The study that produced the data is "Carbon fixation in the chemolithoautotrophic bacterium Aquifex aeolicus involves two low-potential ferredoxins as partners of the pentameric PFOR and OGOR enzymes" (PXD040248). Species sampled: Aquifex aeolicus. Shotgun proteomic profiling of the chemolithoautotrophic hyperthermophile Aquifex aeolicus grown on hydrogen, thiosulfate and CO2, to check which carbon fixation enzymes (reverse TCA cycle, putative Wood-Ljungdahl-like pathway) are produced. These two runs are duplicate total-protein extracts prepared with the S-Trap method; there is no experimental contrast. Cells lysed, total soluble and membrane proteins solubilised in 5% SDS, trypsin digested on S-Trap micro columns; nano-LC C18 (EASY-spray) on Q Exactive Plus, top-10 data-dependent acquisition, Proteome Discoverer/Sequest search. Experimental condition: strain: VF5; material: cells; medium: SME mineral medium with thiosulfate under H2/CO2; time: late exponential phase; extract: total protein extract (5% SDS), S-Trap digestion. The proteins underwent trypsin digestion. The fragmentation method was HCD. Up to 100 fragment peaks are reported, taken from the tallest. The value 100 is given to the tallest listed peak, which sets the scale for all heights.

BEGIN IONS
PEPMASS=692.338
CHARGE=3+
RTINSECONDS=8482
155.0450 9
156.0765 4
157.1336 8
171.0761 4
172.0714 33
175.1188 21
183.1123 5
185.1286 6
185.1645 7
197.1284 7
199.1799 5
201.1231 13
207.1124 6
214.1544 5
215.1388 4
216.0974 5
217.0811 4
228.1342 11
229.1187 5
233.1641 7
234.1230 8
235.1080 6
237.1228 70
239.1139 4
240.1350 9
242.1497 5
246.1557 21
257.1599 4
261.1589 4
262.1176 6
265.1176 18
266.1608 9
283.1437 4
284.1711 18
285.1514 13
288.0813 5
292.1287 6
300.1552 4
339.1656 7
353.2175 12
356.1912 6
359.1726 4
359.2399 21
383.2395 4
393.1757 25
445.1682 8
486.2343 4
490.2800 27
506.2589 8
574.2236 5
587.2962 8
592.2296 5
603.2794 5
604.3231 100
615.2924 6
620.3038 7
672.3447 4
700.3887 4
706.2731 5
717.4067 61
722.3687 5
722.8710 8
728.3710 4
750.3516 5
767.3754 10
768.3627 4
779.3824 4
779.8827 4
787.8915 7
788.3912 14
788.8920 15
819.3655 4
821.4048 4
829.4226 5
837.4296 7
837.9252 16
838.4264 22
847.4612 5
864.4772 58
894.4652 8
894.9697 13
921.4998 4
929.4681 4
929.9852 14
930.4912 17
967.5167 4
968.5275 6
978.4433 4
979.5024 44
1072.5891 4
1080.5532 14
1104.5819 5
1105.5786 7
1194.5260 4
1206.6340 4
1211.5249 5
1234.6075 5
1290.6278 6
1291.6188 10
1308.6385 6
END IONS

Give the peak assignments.
mz,ion
175.1188,y1
246.1557,y2
359.2399,y3
490.2800,y4
604.3231,y5
717.4067,y6
864.4772,y7
979.5024,y8
1080.5532,y9
1308.6385,y12
265.1176,b2
393.1757,b3
506.2589,b4
620.3038,b5
767.3754,b6
1211.5249,b11
587.2962,y5-17
1290.6278,y12-18
1291.6188,y12-17
603.2794,b5-17
750.3516,b6-17
237.1228,a2
157.1336,int(LA-28)
172.0714,int(GN)
185.1286,int(LA)
214.1544,int(QL-28)
216.0974,int(NT)
217.0811,int(TD)
228.1342,int(LN)
233.1641,int(FL-28)
234.1230,int(NF-28)
242.1497,int(QL)
261.1589,int(FL)
262.1176,int(NF)
292.1287,int(YQ)
356.1912,int(QLN)
359.1726,int(LNM)

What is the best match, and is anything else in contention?
TYQLNFGGNTDFLNMLAR
Conf.: 99%

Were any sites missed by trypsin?
Missed cleavages: none.

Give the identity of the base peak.
mz=604.3231; ion=y5; description=the last 5 residues (NMLAR), charge 1+

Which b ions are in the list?
b2, b3, b4, b5, b6 and b11.